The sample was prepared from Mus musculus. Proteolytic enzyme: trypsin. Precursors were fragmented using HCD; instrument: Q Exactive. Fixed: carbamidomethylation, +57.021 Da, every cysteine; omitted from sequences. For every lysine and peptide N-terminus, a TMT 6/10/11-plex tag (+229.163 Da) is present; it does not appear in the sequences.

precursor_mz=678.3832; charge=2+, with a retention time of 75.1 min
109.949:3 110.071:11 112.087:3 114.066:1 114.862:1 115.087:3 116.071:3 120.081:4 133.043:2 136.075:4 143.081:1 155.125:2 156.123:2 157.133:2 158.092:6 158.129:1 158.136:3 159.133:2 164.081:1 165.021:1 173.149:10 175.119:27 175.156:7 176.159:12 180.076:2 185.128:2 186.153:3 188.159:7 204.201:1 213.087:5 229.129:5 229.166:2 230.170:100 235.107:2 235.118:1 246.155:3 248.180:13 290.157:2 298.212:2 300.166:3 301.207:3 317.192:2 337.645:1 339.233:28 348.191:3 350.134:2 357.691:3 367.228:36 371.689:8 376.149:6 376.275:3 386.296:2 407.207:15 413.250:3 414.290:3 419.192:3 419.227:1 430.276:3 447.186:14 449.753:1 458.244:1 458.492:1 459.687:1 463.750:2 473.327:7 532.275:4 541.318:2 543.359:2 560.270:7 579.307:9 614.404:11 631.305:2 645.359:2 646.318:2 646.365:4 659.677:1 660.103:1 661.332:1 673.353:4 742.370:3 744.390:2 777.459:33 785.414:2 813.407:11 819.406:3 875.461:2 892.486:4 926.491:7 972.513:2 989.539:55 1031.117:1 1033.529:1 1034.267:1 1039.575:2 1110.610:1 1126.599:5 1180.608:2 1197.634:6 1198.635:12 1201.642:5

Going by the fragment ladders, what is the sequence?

Precursor record: m/z 678.3832 | charge 2+ | neutral mass 1354.752 Da.

y series, C-terminal end first, starting from the mass of water plus a proton (19.018):
y1 175.119: +156.101 = R
y2 246.155: +71.036 = A
y3 317.192: +71.037 = A
y4 430.276: +113.084 = L/I
y5 543.359: +113.083 = L/I
y7 777.459: +234.100 = a gap, perhaps A + Y, or F + S, or H + P
y8 892.486: +115.027 = D
y9 989.539: +97.053 = P
From the final y ion to the full peptide (MH+): 366.22 = H with the terminal +229.16

The b ions, taken from the N-terminus, build up from a proton (1.007):
b1 367.228: +366.221 = H with the terminal +229.16
b3 579.307: +212.079 = a gap, perhaps D + P
b4 742.370: +163.063 = Y
b5 813.407: +71.037 = A
b6 926.491: +113.084 = L/I
b7 1039.575: +113.084 = L/I
b8 1110.610: +71.035 = A
Spacing between the final b ion and MH+ minus water: 227.14 = a gap, perhaps A + R, or L/I + N, or Q + V

HPDYAILAAR, calculated mass 1354.756 Da, is the peptide that was matched. The ladders do not distinguish L from I.

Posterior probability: 0.99
Peak assignments: {"110.07": "imm(H)", "112.09": "imm(R-NH3)", "115.09": "internal AA-CO", "136.08": "imm(Y)", "143.08": "internal AA", "157.13": "internal AI-CO", "158.09": "y1-NH3+", "175.12": "y1+", "185.13": "internal AI", "213.09": "internal PD", "229.13": "y2-NH3+", "230.17": "whole tag", "235.11": "internal YA", "246.16": "y2+", "298.21": "internal AIL", "300.17": "y3-NH3+", "317.19": "y3+", "339.23": "a1+", "348.19": "internal YAI", "350.13": "internal DYA", "367.23": "b1+", "376.15": "internal PDY", "407.21": "b5++", "413.25": "y4-NH3+", "430.28": "y4+", "447.19": "internal PDYA", "463.75": "b6++", "543.36": "y5+", "560.27": "internal PDYAI", "579.31": "b3+", "673.35": "internal PDYAIL", "742.37": "b4+", "777.46": "y7+", "785.41": "a5+", "813.41": "b5+", "875.46": "y8-NH3+", "892.49": "y8+", "926.49": "b6+", "972.51": "y9-NH3+", "989.54": "y9+", "1039.58": "b7+", "1110.61": "b8+"}